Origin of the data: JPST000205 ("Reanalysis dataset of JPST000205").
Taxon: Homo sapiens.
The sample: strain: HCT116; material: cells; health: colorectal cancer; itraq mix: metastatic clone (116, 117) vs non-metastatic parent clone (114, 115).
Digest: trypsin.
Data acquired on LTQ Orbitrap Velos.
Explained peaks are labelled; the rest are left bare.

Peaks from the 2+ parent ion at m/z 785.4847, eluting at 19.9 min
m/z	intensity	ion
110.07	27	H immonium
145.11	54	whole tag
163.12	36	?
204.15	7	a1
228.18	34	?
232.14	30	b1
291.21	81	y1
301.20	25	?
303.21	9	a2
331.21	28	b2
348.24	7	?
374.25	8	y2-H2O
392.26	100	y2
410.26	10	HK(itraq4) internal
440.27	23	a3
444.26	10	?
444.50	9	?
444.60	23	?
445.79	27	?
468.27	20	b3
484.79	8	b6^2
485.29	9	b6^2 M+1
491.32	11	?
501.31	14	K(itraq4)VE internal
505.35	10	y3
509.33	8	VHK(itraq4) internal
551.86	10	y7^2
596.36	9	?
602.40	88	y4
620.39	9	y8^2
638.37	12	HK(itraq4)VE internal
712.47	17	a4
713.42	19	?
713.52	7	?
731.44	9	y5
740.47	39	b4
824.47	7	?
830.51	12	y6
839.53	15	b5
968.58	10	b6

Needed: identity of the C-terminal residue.
Lysine, symbol K.

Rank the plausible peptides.
(itraq4)-SVHK(itraq4)VEPITK(itraq4) (confidence 0.99)

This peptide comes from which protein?
Proteasome subunit alpha type-2 (PSMA2, P25787), residues 61 to 70.

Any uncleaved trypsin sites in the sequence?
1, after K4.